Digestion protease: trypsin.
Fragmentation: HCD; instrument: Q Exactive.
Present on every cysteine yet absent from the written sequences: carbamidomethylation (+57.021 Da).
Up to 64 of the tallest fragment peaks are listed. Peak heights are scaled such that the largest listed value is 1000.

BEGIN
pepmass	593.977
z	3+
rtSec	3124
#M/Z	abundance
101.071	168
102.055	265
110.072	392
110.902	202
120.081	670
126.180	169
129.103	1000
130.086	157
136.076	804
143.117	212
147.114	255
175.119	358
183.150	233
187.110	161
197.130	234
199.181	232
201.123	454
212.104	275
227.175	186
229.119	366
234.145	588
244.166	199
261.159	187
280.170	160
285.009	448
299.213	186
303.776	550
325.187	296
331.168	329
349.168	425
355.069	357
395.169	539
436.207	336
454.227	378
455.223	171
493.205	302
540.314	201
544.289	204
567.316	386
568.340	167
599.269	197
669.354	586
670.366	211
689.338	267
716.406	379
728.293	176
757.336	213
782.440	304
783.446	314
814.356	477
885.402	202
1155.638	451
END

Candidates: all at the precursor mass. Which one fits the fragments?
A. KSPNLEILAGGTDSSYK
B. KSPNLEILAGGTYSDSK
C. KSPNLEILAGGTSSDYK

It's B: KSPNLEILAGGTYSDSK. Series b and y, matched ions: 8 for A, 11 for B and 8 for C.

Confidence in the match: 0.99
Fragment ions: y1 at 147.114 | y2 at 234.145 | y3 at 349.168 | y4 at 436.207 | y5 at 599.269 | y7 at 757.336 | y8 at 814.356 | y9 at 885.402 | b5 at 540.314 | b6 at 669.354 | b7 at 782.440 | y1-H2O at 129.103 | y1-NH3 at 130.086 | PNL internal at 325.187 | PNLE internal at 454.227 | PNLEI internal at 567.316 | Imm-E at 102.055 | Imm-Y at 136.076